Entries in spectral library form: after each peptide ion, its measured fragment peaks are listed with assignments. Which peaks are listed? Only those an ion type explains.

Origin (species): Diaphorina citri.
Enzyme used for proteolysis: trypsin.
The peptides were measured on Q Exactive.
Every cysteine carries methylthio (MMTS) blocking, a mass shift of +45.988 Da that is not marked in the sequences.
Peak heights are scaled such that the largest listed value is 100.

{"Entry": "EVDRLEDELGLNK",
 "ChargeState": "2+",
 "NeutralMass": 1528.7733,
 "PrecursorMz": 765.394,
 "mzs": [129.102,130.086,147.113,201.123,244.129,261.156,431.261,544.350,673.387,756.383,857.402,986.436,1099.534,1156.544,1241.631,1269.624],
 "intensities": [100,17,31,15,26,48,20,15,10,13,41,29,18,40,16,26],
 "ann": ["y1-H2O","y1-NH3","y1","a2","y2-NH3","y2","y4","y5","y6","precursor-H2O^2+","b7","b8","b9","b10","a11","b11"]}
Posterior probability: 0.99

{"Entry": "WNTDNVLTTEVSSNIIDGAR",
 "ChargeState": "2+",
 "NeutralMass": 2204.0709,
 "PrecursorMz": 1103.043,
 "mzs": [159.092,175.119,228.135,284.102,301.129,303.177,331.123,418.204,500.178,517.202,531.290,614.221,631.248,712.303,713.290,730.312,758.413,826.374,843.408,845.444,932.479,1031.550,1160.584,1261.635,1344.675,1362.686,1457.752,1475.770,1574.839,1688.872,1803.914],
 "intensities": [15,15,8,16,12,69,6,14,10,7,15,14,7,6,27,16,7,14,7,15,49,44,31,54,7,97,11,100,12,12,8],
 "ann": ["immonium W","y1","int NI","b2-NH3","b2","y3","int NTD","y4","b4-NH3","b4","y5","b5-NH3","b5","b6-H2O","b6-NH3","b6","y7","b7-NH3","b7","y8","y9","y10","y11","y12","y13-H2O","y13","y14-H2O","y14","y15","y16","y17"]}
Posterior probability: 0.99

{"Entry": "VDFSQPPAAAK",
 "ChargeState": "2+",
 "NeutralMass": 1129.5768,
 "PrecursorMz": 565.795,
 "mzs": [84.081,101.071,120.081,147.113,169.097,187.107,215.102,217.098,235.107,337.188,362.171,457.277,554.329,665.361,769.420],
 "intensities": [7,17,93,8,20,18,25,7,21,7,14,16,100,12,14],
 "ann": ["immonium K-NH3","immonium Q","immonium F","y1","int PA","a2","b2","int FS-H2O","int FS","int PPAA","b3","y5","y6","y7-NH3","y8"]}
Posterior probability: 0.99

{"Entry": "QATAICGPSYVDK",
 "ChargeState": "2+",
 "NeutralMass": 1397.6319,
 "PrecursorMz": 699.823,
 "mzs": [101.071,127.087,129.102,130.086,136.076,147.113,155.081,172.108,182.092,183.076,200.103,262.139,283.139,284.124,354.174,355.159,361.206,690.817,708.359,765.372,914.374,1027.457,1098.487,1199.544],
 "intensities": [22,10,56,21,24,29,35,32,28,16,31,22,21,30,29,47,22,43,19,38,100,30,15,34],
 "ann": ["a1","int GP-CO","y1-H2O","y1-NH3","immonium Y","y1","int GP","a2","b2-H2O","b2-NH3","b2","y2","b3-H2O","b3-NH3","b4-H2O","b4-NH3","y3","precursor-H2O^2+","y6","y7","y8","y9","y10","y11"]}
Posterior probability: 0.99